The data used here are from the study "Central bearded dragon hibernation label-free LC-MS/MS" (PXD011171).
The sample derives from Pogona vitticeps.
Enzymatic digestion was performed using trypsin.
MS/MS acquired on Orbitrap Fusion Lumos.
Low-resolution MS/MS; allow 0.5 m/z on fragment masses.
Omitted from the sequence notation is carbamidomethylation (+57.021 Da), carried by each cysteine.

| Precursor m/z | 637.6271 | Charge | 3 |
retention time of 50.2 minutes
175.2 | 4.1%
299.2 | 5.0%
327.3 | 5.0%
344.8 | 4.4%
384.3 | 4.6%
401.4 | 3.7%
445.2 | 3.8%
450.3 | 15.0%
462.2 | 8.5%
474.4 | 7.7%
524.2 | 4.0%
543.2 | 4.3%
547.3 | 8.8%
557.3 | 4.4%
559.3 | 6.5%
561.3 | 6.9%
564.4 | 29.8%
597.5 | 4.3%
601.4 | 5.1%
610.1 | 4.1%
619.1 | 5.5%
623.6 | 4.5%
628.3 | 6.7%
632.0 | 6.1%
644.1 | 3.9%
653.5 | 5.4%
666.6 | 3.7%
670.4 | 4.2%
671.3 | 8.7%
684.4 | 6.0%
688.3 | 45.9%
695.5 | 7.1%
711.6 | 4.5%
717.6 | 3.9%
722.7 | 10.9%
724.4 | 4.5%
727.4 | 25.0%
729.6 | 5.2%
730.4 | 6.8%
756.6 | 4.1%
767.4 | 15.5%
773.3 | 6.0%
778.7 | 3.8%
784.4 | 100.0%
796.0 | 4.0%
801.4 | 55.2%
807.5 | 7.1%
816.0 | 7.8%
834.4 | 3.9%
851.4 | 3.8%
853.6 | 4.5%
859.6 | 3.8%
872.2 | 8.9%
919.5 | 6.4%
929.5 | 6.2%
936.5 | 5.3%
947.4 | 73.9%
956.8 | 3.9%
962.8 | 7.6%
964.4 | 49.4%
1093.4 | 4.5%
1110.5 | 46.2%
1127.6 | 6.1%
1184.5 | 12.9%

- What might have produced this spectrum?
  1. KDNSNEIYYGYNGAFR, probability 99%

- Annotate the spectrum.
  m/z 175.2: y1+
m/z 344.8: b6++
m/z 445.2: b4+
m/z 450.3: y4+
m/z 547.3: y5-NH3+ or y9-NH3++
m/z 559.3: b5+
m/z 564.4: y5+ or b9++
m/z 670.4: b6-H2O+
m/z 671.3: b6-NH3+
m/z 688.3: b6+
m/z 722.7: b12-H2O++ or b12-NH3++
m/z 727.4: y6+
m/z 767.4: y7-NH3+
m/z 784.4: y7+
m/z 801.4: b7+
m/z 834.4: y14++
m/z 947.4: y8+
m/z 964.4: b8+
m/z 1110.5: y9+
m/z 1127.6: b9+
m/z 1184.5: b10+